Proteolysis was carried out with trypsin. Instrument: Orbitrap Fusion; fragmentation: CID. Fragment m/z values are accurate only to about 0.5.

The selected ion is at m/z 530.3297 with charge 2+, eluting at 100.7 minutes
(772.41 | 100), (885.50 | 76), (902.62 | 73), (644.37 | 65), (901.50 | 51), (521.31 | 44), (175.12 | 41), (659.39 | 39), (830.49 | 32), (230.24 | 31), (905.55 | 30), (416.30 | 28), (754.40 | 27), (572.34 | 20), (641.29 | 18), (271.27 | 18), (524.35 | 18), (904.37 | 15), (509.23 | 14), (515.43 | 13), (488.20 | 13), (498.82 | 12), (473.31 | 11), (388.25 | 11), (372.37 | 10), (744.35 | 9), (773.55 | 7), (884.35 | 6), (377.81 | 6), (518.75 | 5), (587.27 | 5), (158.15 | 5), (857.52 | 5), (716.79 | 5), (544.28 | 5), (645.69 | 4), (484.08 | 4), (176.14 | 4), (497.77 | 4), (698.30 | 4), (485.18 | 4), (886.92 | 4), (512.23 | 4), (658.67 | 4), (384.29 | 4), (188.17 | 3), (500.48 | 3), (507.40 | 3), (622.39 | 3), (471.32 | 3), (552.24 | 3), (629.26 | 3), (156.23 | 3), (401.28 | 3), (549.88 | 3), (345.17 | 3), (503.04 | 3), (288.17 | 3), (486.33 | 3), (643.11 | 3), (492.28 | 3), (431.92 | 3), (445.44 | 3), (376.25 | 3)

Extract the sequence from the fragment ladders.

Precursor neutral mass is 1058.645 Da (m/z 530.3297, charge state 2+).

y series, read from the C-terminus, starting from water plus a proton (19.018):
y1 175.12: +156.10 = R
y2 288.17: +113.05 = L/I
y3 401.28: +113.11 = L/I
y4 488.20: +86.92 = S
y(n) 644.37: +156.17 = a gap consistent with R, or G + V
Remaining mass between the last y ion and MH+: 415.28 = W with the terminal +229.16

Series: b; read from: N-terminus; start: a proton (1.007):
b1 416.30: +415.29 = W with the terminal +229.16
b2 473.31: +57.01 = G
b3 572.34: +99.03 = V
b4 659.39: +87.05 = S
b5 772.41: +113.02 = L/I
b6 885.50: +113.09 = L/I
Remainder from the last b ion to MH+ minus water: 156.14 = R

Match: [TMT6plex]-WGVSIIR, calculated mass 1058.644 Da. Telling L from I takes more than these masses.

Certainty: confident
Fragment ions: 175.12 [y(1)], 288.17 [y(2)], 401.28 [y(3)], 488.20 [y(4)], 644.37 [y(6)], 416.30 [b(1)], 473.31 [b(2)], 572.34 [b(3)], 659.39 [b(4)], 772.41 [b(5)], 885.50 [b(6)], 158.15 [y(1)-NH3], 271.27 [y(2)-NH3], 384.29 [y(3)-NH3], 471.32 [y(4)-NH3], 641.29 [b(4)-H2O], 754.40 [b(5)-H2O], 388.25 [a(1)], 544.28 [a(3)], 857.52 [a(6)], 521.31 [parent-H2O 2+], 773.55 [b(5) isotope]